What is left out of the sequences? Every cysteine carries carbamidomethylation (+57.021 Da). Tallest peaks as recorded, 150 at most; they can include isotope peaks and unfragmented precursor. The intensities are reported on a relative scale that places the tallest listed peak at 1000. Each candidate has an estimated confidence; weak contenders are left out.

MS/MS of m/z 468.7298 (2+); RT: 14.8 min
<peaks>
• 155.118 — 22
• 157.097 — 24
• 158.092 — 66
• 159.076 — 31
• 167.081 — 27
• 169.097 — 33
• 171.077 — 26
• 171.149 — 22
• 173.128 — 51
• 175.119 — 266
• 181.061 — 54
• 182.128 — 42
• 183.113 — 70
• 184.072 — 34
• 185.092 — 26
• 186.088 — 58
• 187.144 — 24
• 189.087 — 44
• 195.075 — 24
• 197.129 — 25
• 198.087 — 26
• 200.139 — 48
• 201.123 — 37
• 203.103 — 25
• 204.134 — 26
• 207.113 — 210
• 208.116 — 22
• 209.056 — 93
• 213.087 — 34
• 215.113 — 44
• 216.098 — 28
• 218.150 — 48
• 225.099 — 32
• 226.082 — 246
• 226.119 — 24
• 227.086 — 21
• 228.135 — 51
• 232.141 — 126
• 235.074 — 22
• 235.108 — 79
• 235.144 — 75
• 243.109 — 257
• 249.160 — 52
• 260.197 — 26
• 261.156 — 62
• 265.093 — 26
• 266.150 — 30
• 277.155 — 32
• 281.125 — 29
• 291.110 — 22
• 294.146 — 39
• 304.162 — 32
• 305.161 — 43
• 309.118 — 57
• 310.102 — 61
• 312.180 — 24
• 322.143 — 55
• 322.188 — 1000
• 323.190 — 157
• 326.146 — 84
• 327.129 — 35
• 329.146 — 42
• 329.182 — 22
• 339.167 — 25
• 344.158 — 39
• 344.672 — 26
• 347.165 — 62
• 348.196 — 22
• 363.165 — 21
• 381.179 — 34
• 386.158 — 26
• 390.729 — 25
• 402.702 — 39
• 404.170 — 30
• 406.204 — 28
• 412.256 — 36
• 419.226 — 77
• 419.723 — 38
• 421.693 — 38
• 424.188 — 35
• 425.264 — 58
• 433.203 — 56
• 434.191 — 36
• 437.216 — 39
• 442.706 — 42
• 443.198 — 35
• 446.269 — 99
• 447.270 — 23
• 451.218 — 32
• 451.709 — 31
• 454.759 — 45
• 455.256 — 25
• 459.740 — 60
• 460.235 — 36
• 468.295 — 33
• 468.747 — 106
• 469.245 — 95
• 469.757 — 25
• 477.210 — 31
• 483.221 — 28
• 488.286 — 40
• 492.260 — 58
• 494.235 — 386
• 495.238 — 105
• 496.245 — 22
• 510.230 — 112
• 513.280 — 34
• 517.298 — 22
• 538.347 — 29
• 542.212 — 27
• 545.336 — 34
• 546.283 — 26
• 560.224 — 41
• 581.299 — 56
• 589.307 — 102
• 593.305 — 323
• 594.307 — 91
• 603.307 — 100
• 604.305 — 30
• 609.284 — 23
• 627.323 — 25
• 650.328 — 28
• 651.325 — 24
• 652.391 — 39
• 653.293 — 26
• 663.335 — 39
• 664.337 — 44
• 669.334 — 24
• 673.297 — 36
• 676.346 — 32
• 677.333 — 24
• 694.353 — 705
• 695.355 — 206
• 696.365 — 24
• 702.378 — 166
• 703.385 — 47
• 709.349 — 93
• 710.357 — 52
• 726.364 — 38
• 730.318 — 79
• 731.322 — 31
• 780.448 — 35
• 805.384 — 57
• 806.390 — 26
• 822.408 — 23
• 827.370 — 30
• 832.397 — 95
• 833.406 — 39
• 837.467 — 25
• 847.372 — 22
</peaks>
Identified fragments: 157.097 VG internal, 158.092 y1-NH3, 173.128 TV-CO internal, 175.119 y1, 183.113 TV-H2O internal, 201.123 TV internal, 215.113 a2, 225.099 b2-H2O, 226.082 b2-NH3, 227.086 b2-NH3 13C, 243.109 b2, 305.161 y2-NH3, 322.188 y2, 323.190 y2 13C, 326.146 b3-H2O, 327.129 b3-NH3, 329.182 QTV internal, 339.167 y6-NH3++, 344.158 b3, 402.702 y7-H2O++, 437.216 y3, 477.210 y4-NH3, 483.221 b5-NH3, 494.235 y4, 495.238 y4 13C, 496.245 y4 13C2, 593.305 y5, 594.307 y5 13C, 676.346 y6-H2O, 694.353 y6, 695.355 y6 13C, 696.365 y6 13C2, 805.384 y7-NH3, 806.390 y7-NH3 13C, 822.408 y7
First choice: NQTVGDFR (confidence 0.99)
Mods: none
Mass error: -1.1 ppm
Intensity explained: 47%
Bonds covered: 7 of 7
Measured neutral mass: 935.445 Da
Order taken from the database: none

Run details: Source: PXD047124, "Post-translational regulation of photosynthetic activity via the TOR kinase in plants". This one is from Nicotiana benthamiana. Proteins were subjected to digestion with trypsin. Fragmentation: HCD; instrument: Q Exactive.